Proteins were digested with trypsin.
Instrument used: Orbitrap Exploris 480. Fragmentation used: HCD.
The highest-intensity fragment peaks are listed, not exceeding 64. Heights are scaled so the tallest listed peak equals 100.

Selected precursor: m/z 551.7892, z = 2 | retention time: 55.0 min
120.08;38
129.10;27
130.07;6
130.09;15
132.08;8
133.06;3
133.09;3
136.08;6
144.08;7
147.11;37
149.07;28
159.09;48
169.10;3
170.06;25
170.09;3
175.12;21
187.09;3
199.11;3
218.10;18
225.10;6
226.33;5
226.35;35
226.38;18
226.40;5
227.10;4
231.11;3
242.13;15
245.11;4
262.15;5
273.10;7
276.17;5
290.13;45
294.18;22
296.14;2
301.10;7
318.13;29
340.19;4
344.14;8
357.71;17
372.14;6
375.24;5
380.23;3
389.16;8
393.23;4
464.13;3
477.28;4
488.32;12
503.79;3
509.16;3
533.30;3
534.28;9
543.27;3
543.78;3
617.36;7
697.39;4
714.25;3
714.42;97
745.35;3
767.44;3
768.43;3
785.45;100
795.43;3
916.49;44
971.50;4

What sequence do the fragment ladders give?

Precursor m/z 551.7892, charge 2+, neutral mass 1101.564 Da.

y series read C-terminus first; origin at water plus a proton (19.018):
y1 175.12: +156.10 = R
y2 262.15: +87.03 = S
y3 375.24: +113.09 = L/I
y4 488.32: +113.08 = L/I
y5 617.36: +129.04 = E
y6 714.42: +97.06 = P
y7 785.45: +71.03 = A
y8 916.49: +131.04 = M
Step from the last y ion to MH+: 186.08 = W

The b ladder begins at 1.007 (a proton) and is read from the N-terminus:
b2 318.13: +317.12 = a gap that could be M + W
b3 389.16: +71.03 = A

The sequence assigned to this spectrum is WMAPELISR, and its computed mass is 1101.564 Da. Note that the steps do not separate L from I.

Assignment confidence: very high, 99%
Fragment annotation: 159.09 imm(W), 169.10 AP internal, 175.12 y1+, 199.11 PE-CO internal, 227.10 PE internal, 262.15 y2+, 290.13 a2+, 318.13 b2+, 340.19 PEL internal, 357.71 y6++, 375.24 y3+, 389.16 b3+, 393.23 y7++, 488.32 y4+, 543.27 precursor-NH3++, 543.78 precursor-NH3++ isotope, 617.36 y5+, 697.39 y6-NH3+, 714.42 y6+, 767.44 y7-H2O+, 768.43 y7-NH3+, 785.45 y7+, 916.49 y8+